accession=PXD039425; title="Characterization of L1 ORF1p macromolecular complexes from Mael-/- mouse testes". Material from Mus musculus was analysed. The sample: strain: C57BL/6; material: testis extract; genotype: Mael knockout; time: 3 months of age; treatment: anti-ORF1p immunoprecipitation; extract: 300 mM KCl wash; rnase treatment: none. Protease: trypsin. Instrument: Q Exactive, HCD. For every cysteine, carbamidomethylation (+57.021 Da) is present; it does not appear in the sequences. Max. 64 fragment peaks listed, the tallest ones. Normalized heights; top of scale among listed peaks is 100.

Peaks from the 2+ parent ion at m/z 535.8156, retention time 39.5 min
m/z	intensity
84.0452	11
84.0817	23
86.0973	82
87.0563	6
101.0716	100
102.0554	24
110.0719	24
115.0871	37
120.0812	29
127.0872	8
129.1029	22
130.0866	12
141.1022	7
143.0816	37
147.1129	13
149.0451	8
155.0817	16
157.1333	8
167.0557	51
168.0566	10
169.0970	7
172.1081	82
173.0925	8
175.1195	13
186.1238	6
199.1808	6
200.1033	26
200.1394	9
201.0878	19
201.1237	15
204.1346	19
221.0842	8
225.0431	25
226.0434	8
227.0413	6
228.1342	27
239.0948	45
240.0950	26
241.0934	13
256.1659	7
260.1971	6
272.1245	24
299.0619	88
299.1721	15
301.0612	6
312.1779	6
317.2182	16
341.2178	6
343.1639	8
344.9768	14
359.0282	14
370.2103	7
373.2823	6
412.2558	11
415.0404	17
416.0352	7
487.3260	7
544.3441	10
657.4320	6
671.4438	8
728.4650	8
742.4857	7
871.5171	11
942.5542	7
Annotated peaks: no ion series assigned
Ranking: unknown
Observed mass: 1069.617 Da